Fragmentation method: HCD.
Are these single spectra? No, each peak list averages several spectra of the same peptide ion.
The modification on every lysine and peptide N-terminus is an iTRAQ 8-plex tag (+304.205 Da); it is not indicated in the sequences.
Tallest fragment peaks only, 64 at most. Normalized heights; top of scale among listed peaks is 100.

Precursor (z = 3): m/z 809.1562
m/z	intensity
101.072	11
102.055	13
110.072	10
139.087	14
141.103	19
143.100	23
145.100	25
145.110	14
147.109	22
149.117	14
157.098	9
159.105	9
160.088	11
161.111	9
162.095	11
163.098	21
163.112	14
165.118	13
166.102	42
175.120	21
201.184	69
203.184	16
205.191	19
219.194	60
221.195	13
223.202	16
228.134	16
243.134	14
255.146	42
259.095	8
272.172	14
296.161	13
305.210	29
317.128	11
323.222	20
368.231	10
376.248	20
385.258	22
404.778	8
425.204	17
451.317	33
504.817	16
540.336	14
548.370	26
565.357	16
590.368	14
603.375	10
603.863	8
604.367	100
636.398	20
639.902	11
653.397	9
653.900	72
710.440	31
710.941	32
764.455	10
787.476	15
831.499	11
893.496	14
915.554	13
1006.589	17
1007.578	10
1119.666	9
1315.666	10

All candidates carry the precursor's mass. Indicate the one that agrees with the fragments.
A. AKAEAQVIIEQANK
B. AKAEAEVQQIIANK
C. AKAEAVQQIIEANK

Answer: A, AKAEAQVIIEQANK. Per candidate, the matched b and y ions number 15 for A, 7 for B and 9 for C.

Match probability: 99%
Fragment annotation:
imm. Q 101.072
imm. E 102.055
tag ion 305.210
b1 376.248
b2++ 404.778
y1 451.317
b4++ 504.817
b5++ 540.336
y2 565.357
b6++ 604.367
y3 636.398
b7++ 653.900
b8++ 710.440
b8++ M+1 710.941
y4 764.455
b10++ 831.499
y5 893.496
y6 1006.589
y6 M+1 1007.578
y7 1119.666